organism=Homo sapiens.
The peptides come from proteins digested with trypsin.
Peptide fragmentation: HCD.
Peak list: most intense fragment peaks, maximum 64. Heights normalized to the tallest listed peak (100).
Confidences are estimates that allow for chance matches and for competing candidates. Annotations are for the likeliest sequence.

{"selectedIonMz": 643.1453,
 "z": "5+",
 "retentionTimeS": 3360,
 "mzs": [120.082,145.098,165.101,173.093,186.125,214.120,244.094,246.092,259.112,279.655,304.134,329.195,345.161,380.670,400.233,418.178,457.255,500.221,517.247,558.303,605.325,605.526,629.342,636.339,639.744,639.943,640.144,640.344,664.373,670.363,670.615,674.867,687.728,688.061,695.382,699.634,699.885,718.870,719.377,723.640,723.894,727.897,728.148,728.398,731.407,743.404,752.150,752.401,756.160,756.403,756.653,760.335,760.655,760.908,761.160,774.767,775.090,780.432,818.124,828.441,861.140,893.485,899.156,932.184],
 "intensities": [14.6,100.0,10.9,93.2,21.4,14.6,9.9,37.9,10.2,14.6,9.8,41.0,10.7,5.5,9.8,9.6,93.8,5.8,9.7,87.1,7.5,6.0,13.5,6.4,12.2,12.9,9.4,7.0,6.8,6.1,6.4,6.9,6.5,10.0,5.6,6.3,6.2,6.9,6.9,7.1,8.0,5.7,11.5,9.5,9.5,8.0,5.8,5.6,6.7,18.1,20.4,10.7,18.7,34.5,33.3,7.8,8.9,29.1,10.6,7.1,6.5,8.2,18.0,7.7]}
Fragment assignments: y3 +PGR = 329.195, y3++ = 165.101, y4 +A = 400.233, y5 +G = 457.255, y6 +T = 558.303, y6++ = 279.655, y7 +A = 629.342, y14++ = 718.870, y20+++ = 687.728, y21+++ +M = 731.407, y22+++ +F = 780.432, y23+++ +I = 818.124, y24+++ +E = 861.140, y25+++ +N = 899.156, y26+++ +V = 932.184, b2 +TA = 173.093, b3 +M = 304.134, b4 +N = 418.178, b5 +V = 517.247, b7 +NE = 760.335, b5-NH3 = 500.221, a2 = 145.098, precursor-NH3^5 = 639.744, internal-NV-CO = 186.125, internal-NV = 214.120, internal-NE = 244.094, internal-MN = 246.092, internal-MNV = 345.161, F immonium = 120.082, precursor-NH3^5 isotope = 639.943, precursor-NH3^5 2nd isotope = 640.144, precursor-NH3^5 3rd isotope = 640.344, y20+++ isotope = 688.061, y14++ isotope = 719.377
Peptide call: TAMNVNEIFMAIAKKLPKNEPQNATGAPGR - 0.99
Modifications: none | Theoretical neutral mass: 3210.6642 Da | Precursor error: +8.1 ppm | Bond coverage: 15 of 29 | From protein: Ras-related protein Rab-5C (RAB5C, P51148) | Residues: 167-196